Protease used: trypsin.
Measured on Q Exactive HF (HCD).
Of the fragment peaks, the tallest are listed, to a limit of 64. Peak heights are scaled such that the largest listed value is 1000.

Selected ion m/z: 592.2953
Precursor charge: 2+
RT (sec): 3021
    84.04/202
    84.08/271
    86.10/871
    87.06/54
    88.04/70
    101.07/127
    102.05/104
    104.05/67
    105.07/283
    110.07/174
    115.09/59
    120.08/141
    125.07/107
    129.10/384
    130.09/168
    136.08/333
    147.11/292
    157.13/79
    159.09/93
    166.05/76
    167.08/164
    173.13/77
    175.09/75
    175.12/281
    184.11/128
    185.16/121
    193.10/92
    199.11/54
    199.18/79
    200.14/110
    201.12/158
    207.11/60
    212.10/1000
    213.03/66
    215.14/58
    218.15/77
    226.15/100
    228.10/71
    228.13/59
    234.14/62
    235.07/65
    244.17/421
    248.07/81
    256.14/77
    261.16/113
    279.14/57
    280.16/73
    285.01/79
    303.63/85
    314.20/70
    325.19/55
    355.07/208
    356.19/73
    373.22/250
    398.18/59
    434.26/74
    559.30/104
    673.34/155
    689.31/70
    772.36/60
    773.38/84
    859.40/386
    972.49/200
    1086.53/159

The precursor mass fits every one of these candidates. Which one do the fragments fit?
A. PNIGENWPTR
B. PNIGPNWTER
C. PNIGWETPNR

Answer: A (PNIGENWPTR).

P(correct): 99%
Fragment annotation: 84.04 = imm(E-H2O), 86.10 = imm(L/I), 87.06 = imm(N), 102.05 = imm(E), 159.09 = imm(W), 175.12 = y_1, 184.11 = a_2, 212.10 = b_2, 325.19 = b_3, 356.19 = y_3-NH3, 373.22 = y_3, 559.30 = y_4, 673.34 = y_5, 859.40 = y_7, 972.49 = y_8, 1086.53 = y_9